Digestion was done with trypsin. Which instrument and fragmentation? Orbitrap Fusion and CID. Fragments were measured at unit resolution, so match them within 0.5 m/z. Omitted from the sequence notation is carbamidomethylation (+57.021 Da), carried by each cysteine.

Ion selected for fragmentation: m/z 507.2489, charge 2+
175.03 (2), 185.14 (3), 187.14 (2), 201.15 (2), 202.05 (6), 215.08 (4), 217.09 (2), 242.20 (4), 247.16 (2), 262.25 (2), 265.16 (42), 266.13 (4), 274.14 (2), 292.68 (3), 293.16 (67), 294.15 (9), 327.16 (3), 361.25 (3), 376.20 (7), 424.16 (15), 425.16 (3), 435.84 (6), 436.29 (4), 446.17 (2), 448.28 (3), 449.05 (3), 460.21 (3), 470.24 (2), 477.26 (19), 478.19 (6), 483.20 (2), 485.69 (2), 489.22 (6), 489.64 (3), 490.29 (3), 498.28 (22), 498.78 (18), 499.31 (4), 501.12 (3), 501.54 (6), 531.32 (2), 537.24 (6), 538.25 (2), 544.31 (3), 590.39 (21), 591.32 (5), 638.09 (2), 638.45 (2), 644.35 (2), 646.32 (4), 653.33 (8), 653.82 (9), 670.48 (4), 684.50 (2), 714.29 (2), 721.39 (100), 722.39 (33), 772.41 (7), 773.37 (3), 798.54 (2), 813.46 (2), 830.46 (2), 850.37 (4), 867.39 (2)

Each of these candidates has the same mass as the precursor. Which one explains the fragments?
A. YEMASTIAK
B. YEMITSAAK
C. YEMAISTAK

B fits best. Series b and y, matched ions: 8 for A, 11 for B and 7 for C.

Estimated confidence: 0.99
Ion assignments:
376.20	y4
477.26	y5
590.39	y6
721.39	y7
293.16	b2
424.16	b3
537.24	b4
867.39	b8
460.21	y5-17
265.16	a2
498.28	precursor-18(2+)
425.16	b3 M+1
478.19	y5 M+1
538.25	b4 M+1
591.32	y6 M+1
722.39	y7 M+1